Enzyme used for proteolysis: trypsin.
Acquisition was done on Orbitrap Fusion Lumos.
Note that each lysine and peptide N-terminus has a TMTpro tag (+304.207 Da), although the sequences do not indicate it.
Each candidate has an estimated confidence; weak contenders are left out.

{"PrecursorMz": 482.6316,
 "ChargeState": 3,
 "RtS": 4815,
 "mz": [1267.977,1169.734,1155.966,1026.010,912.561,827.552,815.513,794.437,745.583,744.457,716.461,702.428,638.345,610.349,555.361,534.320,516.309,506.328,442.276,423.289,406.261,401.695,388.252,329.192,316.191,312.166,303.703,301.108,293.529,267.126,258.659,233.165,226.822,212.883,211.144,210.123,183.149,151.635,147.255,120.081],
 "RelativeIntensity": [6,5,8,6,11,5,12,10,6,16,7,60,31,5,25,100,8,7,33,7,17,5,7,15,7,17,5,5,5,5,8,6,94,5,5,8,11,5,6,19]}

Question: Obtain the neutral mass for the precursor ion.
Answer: 1444.873 Da, obtained as 3 × (m/z − 1.00728).

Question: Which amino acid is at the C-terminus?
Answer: Residue: arginine (R).

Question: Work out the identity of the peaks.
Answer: y3 (329.19) | y4 (442.28) | y5 (555.36) | y6 (702.43) | y7 (815.51) | y8 (912.56) | b1 (406.26) | b2 (534.32) | b4 (744.46) | y3-17 (312.17) | b2-18 (516.31) | a2 (506.33) | a4 (716.46) | int(PL-28) (183.15) | int(PL) (211.14) | F immonium (120.08)

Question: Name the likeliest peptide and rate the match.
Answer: TQPLFLIGPR
Probability correct: 0.99

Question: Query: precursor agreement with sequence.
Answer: With a calculated m/z of 482.6315, the error comes to +0.2 ppm.

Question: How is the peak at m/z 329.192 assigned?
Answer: m/z 329.192 is y3: the last 3 residues (GPR), charge 1+.